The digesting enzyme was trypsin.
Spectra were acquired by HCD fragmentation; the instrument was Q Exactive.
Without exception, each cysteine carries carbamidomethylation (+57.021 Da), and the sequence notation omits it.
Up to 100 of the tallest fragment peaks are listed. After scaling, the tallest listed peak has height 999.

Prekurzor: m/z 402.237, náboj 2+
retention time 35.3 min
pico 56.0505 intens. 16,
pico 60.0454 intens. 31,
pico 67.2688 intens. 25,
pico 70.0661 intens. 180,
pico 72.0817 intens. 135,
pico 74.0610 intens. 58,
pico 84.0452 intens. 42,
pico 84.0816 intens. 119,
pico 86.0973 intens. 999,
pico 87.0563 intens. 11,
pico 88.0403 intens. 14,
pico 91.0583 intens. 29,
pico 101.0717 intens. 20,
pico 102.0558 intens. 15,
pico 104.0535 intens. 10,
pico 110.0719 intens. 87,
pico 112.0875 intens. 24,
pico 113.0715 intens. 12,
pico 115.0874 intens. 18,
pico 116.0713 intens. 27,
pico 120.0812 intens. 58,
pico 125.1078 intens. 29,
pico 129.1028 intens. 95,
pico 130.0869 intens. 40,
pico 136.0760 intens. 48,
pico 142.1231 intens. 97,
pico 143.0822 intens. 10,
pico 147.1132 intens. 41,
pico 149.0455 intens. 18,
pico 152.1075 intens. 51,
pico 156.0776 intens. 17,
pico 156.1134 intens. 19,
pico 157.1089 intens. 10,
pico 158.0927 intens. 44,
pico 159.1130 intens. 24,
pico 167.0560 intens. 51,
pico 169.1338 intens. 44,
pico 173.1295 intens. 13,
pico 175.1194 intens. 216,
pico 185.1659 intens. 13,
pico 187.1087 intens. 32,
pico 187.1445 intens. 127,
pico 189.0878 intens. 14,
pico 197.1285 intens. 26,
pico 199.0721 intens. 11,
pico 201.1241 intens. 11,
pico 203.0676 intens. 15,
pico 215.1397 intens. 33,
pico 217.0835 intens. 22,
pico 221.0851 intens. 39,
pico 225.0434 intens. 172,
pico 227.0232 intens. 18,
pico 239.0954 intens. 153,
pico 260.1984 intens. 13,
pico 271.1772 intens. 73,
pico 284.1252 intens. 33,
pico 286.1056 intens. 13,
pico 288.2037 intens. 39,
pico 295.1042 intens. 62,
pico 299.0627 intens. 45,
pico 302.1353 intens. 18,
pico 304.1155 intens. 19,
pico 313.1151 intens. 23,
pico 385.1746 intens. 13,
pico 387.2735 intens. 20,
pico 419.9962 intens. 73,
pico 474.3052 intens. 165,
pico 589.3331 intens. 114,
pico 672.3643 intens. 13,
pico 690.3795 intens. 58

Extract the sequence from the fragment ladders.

Precursor m/z 402.237, charge 2+, neutral mass 802.459 Da.

y ions read from the C-terminal end; the starting point is water plus a proton (19.018):
y1 175.1194: +156.1016 = R
y2 288.2037: +113.0843 = L/I
y3 387.2735: +99.0698 = V
y4 474.3052: +87.0317 = S
y5 589.3331: +115.0279 = D
y6 690.3795: +101.0464 = T
Last y -> MH+ (whole peptide): 113.09 = L/I

Answer: the peptide is LTDSVLR, with calculated mass 802.455 Da. The masses do not tell L from I, so that choice is not read from the ladders.

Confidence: firm, 99%
Marked peaks: 60.0454 [imm. S]; 72.0817 [imm. V]; 74.0610 [imm. T]; 86.0973 [imm. L/I]; 88.0403 [imm. D]; 112.0875 [imm. R-NH3]; 157.1089 [y1-H2O]; 158.0927 [y1-NH3]; 159.1130 [internal SV-CO]; 175.1194 [y1]; 187.1087 [internal SV]; 187.1445 [a2]; 189.0878 [internal TD-CO]; 197.1285 [b2-H2O]; 199.0721 [internal TD-H2O]; 203.0676 [internal DS]; 215.1397 [b2]; 217.0835 [internal TD]; 271.1772 [y2-NH3]; 284.1252 [internal DSV-H2O]; 286.1056 [internal TDS-H2O]; 288.2037 [y2]; 302.1353 [internal DSV]; 304.1155 [internal TDS]; 387.2735 [y3]; 474.3052 [y4]; 589.3331 [y5]; 672.3643 [y6-H2O]; 690.3795 [y6]